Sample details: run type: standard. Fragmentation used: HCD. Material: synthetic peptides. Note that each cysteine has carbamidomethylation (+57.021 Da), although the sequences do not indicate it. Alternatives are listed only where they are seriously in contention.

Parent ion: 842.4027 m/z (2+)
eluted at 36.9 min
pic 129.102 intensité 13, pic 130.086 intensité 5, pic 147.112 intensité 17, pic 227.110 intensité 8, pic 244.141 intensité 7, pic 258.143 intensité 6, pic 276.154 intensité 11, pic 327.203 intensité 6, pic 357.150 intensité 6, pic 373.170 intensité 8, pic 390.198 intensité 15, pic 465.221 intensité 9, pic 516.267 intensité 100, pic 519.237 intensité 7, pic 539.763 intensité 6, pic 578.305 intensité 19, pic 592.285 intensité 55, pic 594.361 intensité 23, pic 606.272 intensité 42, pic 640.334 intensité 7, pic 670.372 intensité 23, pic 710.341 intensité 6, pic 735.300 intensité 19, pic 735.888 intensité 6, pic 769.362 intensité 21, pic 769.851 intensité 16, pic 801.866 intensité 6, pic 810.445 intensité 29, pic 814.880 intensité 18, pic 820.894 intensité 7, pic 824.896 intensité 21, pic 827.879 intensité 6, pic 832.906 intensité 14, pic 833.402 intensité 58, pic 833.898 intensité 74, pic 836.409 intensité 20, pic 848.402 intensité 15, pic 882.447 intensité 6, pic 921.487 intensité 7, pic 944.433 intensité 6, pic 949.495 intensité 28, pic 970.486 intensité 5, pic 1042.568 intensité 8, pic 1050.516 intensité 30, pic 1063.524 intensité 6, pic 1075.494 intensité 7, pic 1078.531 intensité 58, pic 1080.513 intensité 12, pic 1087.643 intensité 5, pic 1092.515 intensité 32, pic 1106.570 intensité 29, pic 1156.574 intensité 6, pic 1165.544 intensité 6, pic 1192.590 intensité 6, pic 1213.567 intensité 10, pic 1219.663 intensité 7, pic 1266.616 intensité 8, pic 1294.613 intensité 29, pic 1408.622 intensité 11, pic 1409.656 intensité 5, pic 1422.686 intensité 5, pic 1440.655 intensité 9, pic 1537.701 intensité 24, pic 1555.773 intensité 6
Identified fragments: y1 +K at 147.112, y2 +E at 276.154, y3 +N at 390.198, y4 +E at 519.237, y5 +S at 606.272, y7 +LE at 848.402, y9 +PF at 1092.515, y13 at 1440.655, b2 +SR at 244.141, b6 at 592.285, b8 +PF at 836.409, b9 +L at 949.495, b10 +E at 1078.531, b10(2+) at 539.763, b11 +S at 1165.544, b12 +E at 1294.613, b13 +N at 1408.622, b14 +E at 1537.701, b14(2+) at 769.362, y1-H2O at 129.102, y1-NH3 at 130.086, y2-H2O at 258.143, y3-NH3 at 373.170, y9-NH3 at 1075.494, b2-NH3 at 227.110, a9 at 921.487, a12 at 1266.616, precursor-H2O(2+) at 833.402, precursor-NH3(2+) at 833.898
Best match: SRGSGFPFLESENEK
Conf.: 0.99
Elemental formula: C73H110N20O26
Precursor mass error: +0.5 ppm
Observed mass: 1682.791 Da
Stretches of unproven order: S1-R2, G3-F6, P7-F8